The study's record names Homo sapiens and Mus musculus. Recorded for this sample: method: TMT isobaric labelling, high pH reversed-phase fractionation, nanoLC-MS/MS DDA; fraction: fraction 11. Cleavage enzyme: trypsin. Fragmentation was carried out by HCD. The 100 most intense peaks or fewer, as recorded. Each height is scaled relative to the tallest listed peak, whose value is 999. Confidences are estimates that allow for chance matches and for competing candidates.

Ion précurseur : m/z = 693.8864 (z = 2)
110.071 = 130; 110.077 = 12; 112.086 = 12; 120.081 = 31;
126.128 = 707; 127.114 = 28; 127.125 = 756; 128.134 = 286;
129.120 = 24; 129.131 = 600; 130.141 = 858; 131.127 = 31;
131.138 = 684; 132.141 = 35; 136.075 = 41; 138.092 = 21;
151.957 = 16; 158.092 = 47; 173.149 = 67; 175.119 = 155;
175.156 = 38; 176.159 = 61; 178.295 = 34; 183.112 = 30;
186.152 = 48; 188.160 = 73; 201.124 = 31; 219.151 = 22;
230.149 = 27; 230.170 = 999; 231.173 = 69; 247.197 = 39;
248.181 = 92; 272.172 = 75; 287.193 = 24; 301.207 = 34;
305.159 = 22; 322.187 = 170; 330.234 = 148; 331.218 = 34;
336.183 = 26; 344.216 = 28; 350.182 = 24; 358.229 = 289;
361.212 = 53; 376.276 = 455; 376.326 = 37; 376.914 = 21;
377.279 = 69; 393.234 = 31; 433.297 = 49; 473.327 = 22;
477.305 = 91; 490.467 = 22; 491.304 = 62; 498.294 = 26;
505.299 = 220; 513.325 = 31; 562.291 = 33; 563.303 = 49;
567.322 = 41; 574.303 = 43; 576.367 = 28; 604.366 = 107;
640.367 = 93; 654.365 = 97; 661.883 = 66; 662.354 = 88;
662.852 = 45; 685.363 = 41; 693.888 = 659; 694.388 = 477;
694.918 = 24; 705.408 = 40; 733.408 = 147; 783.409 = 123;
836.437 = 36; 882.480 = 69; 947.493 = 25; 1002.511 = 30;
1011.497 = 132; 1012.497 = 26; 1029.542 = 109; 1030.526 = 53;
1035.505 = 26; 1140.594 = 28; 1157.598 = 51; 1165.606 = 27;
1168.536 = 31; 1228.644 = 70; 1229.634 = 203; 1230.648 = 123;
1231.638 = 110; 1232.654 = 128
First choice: [TMT6plex]-QFVEYDK[TMT6plex], probability 0.99
Modifications: a TMT 6/10/11-plex tag on the N-terminus and a TMT 6/10/11-plex tag on K7
Molecular formula: C59[13C]8H101N11[15N]2O18
Calculated mass: 1385.7597 Da
Mass error: -1.0 ppm
Explained intensity: 72%
Backbone bonds with an ion: 6 of 6
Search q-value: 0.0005
Neutral mass: 1385.758 Da
Specificity: one end was not made by the enzyme
Peak assignments: 120.081 -> imm(F), 126.128 -> reporter, 127.125 -> reporter, 128.134 -> reporter, 129.131 -> reporter, 130.141 -> reporter, 131.138 -> reporter, 132.141 -> reporter 13C, 136.075 -> imm(Y), 230.170 -> intact tag, 231.173 -> intact tag 13C, 330.234 -> a1, 358.229 -> b1, 376.276 -> y1, 377.279 -> y1 13C, 477.305 -> a2, 491.304 -> y2, 505.299 -> b2, 576.367 -> a3, 604.366 -> b3, 654.365 -> y3, 693.888 -> p++, 694.388 -> p++ 13C, 733.408 -> b4, 783.409 -> y4, 882.480 -> y5, 1011.497 -> b6, 1012.497 -> b6 13C, 1029.542 -> y6